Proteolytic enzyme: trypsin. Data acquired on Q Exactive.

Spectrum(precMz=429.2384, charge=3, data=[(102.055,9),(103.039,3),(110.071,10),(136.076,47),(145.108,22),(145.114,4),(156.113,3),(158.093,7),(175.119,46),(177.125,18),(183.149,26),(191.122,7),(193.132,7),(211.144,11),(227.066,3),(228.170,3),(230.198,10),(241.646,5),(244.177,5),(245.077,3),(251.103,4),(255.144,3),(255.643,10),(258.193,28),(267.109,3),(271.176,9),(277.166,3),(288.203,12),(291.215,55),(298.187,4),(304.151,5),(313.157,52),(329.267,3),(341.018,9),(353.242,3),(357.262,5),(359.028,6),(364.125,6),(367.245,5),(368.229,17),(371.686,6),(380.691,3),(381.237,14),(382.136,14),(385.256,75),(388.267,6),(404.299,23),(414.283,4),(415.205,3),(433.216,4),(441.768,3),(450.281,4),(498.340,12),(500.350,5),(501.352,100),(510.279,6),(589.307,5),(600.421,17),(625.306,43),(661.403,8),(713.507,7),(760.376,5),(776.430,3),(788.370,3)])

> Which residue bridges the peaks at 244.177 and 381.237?
It works out to 137.060, which fits histidine (H) (residue mass 137.059).

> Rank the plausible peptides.
[iTRAQ4plex]-VHEDYLPIR
Est. probability: 99%

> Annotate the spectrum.
175.119 y1, 288.203 y2, 385.256 y3, 193.132 y3^2+, 498.340 y4, 661.403 y5, 776.430 y6, 244.177 b1, 381.237 b2, 191.122 b2^2+, 510.279 b3, 255.643 b3^2+, 625.306 b4, 313.157 b4^2+, 788.370 b5, 158.093 y1-NH3, 271.176 y2-NH3, 367.245 y3-H2O, 368.229 y3-NH3, 304.151 b4-H2O^2+, 353.242 a2, 760.376 a5, 183.149 LP-CO internal, 211.144 LP internal, 227.066 ED-H2O internal, 245.077 ED internal, 267.109 HE internal, 364.125 HED-H2O internal, 382.136 HED internal, 102.055 imm. E, 110.071 imm. H, 136.076 imm. Y, 145.108 intact tag